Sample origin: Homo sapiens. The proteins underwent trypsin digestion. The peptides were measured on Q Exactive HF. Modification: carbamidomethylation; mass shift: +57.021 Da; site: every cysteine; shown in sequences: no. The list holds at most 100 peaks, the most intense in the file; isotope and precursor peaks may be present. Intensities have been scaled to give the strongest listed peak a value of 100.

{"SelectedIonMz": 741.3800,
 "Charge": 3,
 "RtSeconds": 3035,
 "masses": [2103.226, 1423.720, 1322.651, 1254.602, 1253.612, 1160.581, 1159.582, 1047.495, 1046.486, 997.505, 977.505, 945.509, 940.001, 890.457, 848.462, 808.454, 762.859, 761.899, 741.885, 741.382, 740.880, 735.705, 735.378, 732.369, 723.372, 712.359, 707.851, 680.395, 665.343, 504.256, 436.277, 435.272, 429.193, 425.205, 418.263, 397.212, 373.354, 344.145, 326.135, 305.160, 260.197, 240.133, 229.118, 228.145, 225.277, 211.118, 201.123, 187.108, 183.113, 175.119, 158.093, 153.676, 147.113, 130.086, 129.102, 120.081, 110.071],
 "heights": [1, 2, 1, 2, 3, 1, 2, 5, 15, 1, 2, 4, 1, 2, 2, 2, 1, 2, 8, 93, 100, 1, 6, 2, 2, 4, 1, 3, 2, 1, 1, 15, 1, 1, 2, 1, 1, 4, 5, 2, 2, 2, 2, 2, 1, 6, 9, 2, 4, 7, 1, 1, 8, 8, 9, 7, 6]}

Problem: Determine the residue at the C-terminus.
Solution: Lysine, K.

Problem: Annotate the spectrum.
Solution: 147.11 [y1] | 260.20 [y2] | 418.26 [y4] | 680.40 [y6] | 808.45 [y7] | 945.51 [y8] | 1322.65 [y11] | 1423.72 [y12] | 712.36 [y12(2+)] | 761.90 [y13(2+)] | 890.46 [y15(2+)] | 940.00 [y16(2+)] | 997.51 [y17(2+)] | 665.34 [y17(3+)] | 229.12 [b2] | 344.15 [b3] | 707.85 [b12(2+)] | 129.10 [y1-H2O] | 130.09 [y1-NH3] | 326.14 [b3-H2O] | 425.21 [b4-H2O] | 762.86 [b13-H2O(2+)] | 201.12 [a2] | 735.38 [precursor-H2O(3+)] | 741.38 [precursor(3+)] | 187.11 [int VS] | 110.07 [immonium H] | 120.08 [immonium F]

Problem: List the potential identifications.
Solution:
#1 EVDVEKVTTFEHQYVSAIK (prob. 99%)